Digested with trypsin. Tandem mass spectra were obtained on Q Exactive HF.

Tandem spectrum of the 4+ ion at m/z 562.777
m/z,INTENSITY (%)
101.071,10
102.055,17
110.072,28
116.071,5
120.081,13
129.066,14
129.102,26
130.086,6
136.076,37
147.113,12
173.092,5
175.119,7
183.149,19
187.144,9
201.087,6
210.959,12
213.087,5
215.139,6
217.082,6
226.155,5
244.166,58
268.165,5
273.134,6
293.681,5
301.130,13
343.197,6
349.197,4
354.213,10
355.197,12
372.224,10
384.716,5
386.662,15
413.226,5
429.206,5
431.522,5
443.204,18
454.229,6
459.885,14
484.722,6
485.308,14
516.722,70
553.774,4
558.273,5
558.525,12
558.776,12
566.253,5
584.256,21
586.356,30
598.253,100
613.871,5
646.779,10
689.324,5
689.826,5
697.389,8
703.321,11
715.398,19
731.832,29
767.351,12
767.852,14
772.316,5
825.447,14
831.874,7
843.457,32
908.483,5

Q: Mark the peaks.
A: 147.113 y1 +K, 244.166 y2 +P, 372.224 y3 +Q, 485.308 y4 +I, 586.356 y5 +T, 293.681 y5 2+, 715.398 y6 +E, 843.457 y8 +GA, 301.130 b2 +HY, 772.316 b6, 386.662 b6 2+, 443.204 b7 2+ +L, 516.722 b8 2+ +M[Oxidation], 598.253 b9 2+ +Y, 646.779 b10 2+ +P, 431.522 b10 3+, 703.321 b11 2+ +I, 731.832 b12 2+ +G, 767.351 b13 2+ +A, 831.874 b14 2+ +E, 129.102 y1-H2O, 130.086 y1-NH3, 226.155 y2-H2O, 354.213 y3-H2O, 355.197 y3-NH3, 697.389 y6-H2O, 349.197 y6-H2O 2+, 384.716 y7-H2O 2+, 825.447 y8-H2O, 413.226 y8-H2O 2+, 273.134 a2, 558.273 parent-H2O 4+, 558.525 parent-NH3 4+, 129.066 internal GA, 173.092 internal AE-CO, 187.144 internal TI-CO, 201.087 internal AE, 215.139 internal TI, 268.165 internal PIG, 343.197 internal TIQ, 101.071 Q immonium, 102.055 E immonium, 110.072 H immonium, 136.076 Y immonium, 558.776 parent-NH3 4+ isotope, 767.852 b13 2+ isotope

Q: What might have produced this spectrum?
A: HYGYNHLM[Oxidation]YPIGAETIQPK
Chance of being right: 99%
Other candidates: none